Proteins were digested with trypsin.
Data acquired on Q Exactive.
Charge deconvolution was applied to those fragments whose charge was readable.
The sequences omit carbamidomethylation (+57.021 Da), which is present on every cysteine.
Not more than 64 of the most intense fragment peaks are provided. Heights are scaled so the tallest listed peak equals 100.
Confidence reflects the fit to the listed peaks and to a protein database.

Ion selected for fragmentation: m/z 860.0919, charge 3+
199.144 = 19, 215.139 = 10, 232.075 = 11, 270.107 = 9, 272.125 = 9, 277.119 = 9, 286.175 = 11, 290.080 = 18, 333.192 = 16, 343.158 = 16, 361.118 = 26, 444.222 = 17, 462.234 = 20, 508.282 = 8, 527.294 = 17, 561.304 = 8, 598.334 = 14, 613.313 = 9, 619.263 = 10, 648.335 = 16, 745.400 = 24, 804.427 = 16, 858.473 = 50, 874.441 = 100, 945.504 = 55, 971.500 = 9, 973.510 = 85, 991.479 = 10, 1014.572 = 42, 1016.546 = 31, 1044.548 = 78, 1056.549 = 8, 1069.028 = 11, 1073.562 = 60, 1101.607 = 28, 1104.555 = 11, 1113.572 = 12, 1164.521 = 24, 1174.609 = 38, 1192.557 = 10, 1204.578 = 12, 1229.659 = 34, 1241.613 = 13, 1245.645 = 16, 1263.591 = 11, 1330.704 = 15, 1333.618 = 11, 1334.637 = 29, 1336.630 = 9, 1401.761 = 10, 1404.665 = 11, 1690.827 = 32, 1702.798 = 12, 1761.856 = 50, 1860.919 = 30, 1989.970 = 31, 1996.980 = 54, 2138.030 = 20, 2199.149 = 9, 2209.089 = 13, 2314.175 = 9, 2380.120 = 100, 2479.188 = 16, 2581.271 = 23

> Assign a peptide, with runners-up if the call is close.
#1 VVGDAFEVACEATGASPLSVEWKR, confident

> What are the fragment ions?
199.144 [b2] | 272.125 [int. VGD] | 343.158 [int. VGDA] | 361.118 [int. ACE] | 444.222 [int. EWK] | 804.427 [y6] | 1014.572 [y8] | 1069.028 [y19++] | 1101.607 [y9] | 1104.555 [y20++] | 1229.659 [y11] | 1330.704 [y12] | 1401.761 [y13] | 1690.827 [y15] | 1761.856 [y16] | 1860.919 [y17] | 1989.970 [y18] | 2380.120 [y22] | 2479.188 [y23]

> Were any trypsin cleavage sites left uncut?
Yes: after K23 (1 in all).

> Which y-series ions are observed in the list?
y6, y8, y9, y11, y12, y13, y15, y16, y17, y18, y19, y20, y22 and y23.